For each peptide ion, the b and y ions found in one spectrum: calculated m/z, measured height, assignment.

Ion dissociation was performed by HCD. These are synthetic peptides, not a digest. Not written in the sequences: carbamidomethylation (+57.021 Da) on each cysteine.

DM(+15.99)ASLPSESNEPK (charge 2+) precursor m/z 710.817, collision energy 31
147.113	5	y1
244.166	14	y2
263.070	46	b2
334.107	24	b3
352.167	1	y6++
373.208	1	y3
421.139	13	b4
444.209	9	y8++
487.251	2	y4
534.223	3	b5
574.283	7	y5
631.276	1	b6
703.326	5	y6
790.358	7	y7
887.411	100	y8
1000.495	12	y9
1087.527	10	y10
1158.564	10	y11
1177.468	2	b11

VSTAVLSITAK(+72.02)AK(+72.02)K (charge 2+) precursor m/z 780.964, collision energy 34
147.113	15	y1
187.108	9	b2
288.155	12	b3
347.229	29	y2
359.193	51	b4
418.266	34	y3
458.261	13	b5
571.345	3	b6
618.382	25	y4
689.419	22	y5
790.467	59	y6
903.551	31	y7
990.583	100	y8
1103.667	98	y9
1202.735	34	y10
1273.773	9	y11
1374.820	4	y12

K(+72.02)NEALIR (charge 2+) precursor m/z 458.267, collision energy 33
175.119	67	y1
288.203	24	y2
315.166	23	b2
401.287	21	y3
444.209	13	b3
472.324	50	y4
515.246	4	b4
601.367	79	y5
715.410	100	y6

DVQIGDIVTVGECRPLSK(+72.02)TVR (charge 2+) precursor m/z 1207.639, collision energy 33
175.119	100	y1
215.103	21	b2
343.161	54	b3
456.245	13	b4
628.294	15	b6
741.378	17	b7
840.446	13	b8
872.520	41	y7
941.494	14	b9

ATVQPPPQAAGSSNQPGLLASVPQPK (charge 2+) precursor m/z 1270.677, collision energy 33
147.113	4	y1
173.092	7	b2
244.166	64	y2
372.224	3	y3
400.219	5	b4
469.277	88	y4
497.272	4	b5
568.345	8	y5
655.377	12	y6
726.414	11	y7
819.436	3	b8
839.499	9	y8
974.018	13	y20++
1009.604	3	y10
1022.545	35	y21++
1071.071	100	y22++
1106.657	31	y11
1234.715	4	y12
1579.844	10	y16
1650.881	9	y17
1721.918	5	y18
1947.029	5	y20

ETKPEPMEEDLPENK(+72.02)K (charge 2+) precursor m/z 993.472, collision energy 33
147.113	12	y1
347.229	25	y2
456.245	7	b4
461.272	16	y3
585.288	7	b5
687.367	100	y5
701.332	19	y11++
800.451	29	y6
878.427	12	y14++
1044.521	13	y8
1173.563	14	y9
1186.493	9	b10
1299.577	8	b11
1401.657	59	y11
1627.752	46	y13

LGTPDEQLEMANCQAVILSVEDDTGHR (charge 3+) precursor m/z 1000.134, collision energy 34
171.113	16	b2
175.119	79	y1
312.178	7	y2
369.199	10	y3
470.247	58	y4
585.274	33	y5
700.301	21	y6
829.344	35	y7
928.412	33	y8
983.468	18	b9
1015.444	100	y9
1128.528	86	y10
1129.531	40	y20++
1241.612	71	y11
1340.680	21	y12
1411.718	15	y13

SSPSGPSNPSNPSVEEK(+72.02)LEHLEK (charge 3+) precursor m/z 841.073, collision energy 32
147.113	42	y1
175.071	42	b2
272.124	4	b3
276.155	30	y2
359.156	20	b4
389.239	22	y3
416.178	4	b5
484.774	16	y7++
513.230	3	b6
526.298	51	y4
549.295	2	y8++
613.817	10	y9++
655.341	54	y5
714.305	6	b8
755.393	59	y12++
768.425	48	y6
811.358	11	b9
855.931	6	y14++
904.457	100	y15++
961.479	22	y16++
968.541	27	y7
998.461	6	b19++
1012.433	9	b11
1053.521	15	y18++
1082.032	32	y19++
1097.584	33	y8
1109.486	11	b12
1125.548	35	y20++
1174.074	9	y21++
1226.626	60	y9
1325.695	19	y10
1412.727	15	y11
1509.780	92	y12
1710.854	2	y14

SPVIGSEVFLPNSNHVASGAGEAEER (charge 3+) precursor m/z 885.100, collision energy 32
175.119	23	y1
185.092	49	b2
284.160	100	b3
304.162	15	y2
381.175	1	y7++
397.245	25	b4
433.204	4	y3
454.266	8	b5
504.241	10	y4
541.298	1	b6
606.784	3	y12++
663.805	2	y13++
690.305	11	y6
707.321	5	y14++
761.342	4	y7
764.343	1	y15++
769.409	5	b8
812.869	81	y16++
818.364	8	y8
839.433	2	b16++
869.411	18	y17++
905.396	16	y9
916.477	5	b9
942.945	19	y18++
976.433	35	y10
982.497	1	b20++
992.480	25	y19++
1011.008	1	b21++
1029.562	5	b10
1057.001	7	y20++
1075.501	12	y11
1100.517	10	y21++
1126.614	1	b11
1129.028	33	y22++
1185.570	17	y23++
1212.560	6	y12
1235.104	1	y24++
1283.630	1	y25++
1326.603	2	y13
1413.635	1	y14
1527.678	1	y15
1624.731	33	y16
1737.815	1	y17

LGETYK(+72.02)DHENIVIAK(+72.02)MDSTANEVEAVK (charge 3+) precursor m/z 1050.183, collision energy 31
147.113	50	y1
171.113	7	b2
246.181	14	y2
273.168	1	y5++
300.155	7	b3
317.218	35	y3
401.203	2	b4
446.261	21	y4
545.329	10	y5
630.281	55	b10++
647.303	2	y12++
674.372	7	y6
686.823	76	b11++
736.357	21	b12++
747.361	5	y13++
788.415	28	y7
792.899	14	b13++
828.417	6	b14++
839.422	3	y15++
859.452	56	y8
928.475	13	b15++
960.500	46	y9
993.996	1	b16++
1016.468	4	b8
1047.532	35	y10
1051.509	7	b17++
1145.511	39	b9
1145.549	39	b19++
1162.559	100	y11
1259.554	11	b10
1293.599	89	y12
1372.638	21	b11
1471.706	41	b12
1493.715	21	y13
1564.752	18	y14
1584.790	19	b13
1655.828	21	b14
1677.836	4	y15
1855.944	2	b15

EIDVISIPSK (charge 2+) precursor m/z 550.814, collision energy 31
147.113	36	y1
234.145	22	y2
243.134	13	b2
266.160	1	y5++
322.703	1	y6++
331.198	100	y3
358.161	8	b3
444.282	12	y4
457.229	7	b4
531.314	34	y5
570.313	1	b5
644.398	37	y6
657.345	2	b6
743.466	9	y7
858.493	22	y8
867.482	1	b8
971.577	1	y9